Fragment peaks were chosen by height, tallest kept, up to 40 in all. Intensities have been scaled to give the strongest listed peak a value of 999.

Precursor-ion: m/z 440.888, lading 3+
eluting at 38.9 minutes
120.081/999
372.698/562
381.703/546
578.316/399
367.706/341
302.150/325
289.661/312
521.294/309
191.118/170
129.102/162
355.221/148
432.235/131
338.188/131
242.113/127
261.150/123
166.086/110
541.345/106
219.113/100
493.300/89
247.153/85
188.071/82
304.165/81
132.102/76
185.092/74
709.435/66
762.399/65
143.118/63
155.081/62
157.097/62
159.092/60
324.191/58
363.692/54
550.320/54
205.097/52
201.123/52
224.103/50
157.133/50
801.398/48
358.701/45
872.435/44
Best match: FAALGPHTHSPW (fairly high)
Mods: none; Explained intensity: 26%; Backbone bonds with an ion: 3 of 11; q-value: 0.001; From protein: Lipase maturation factor 2 (LMF2, Q9BU23); Location: 510-521; Species: Homo sapiens
What each peak is:
immonium F	120.081
immonium W	159.092
a2	191.118
y1	205.097
b2	219.113
y2	302.150

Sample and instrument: Origin (species): Homo sapiens. Recorded for this sample: strain: HEK 293T; extract: chymotrypsin digest. The proteins were cleaved with chymotrypsin. MS2 spectra: HCD, acquired on Q Exactive.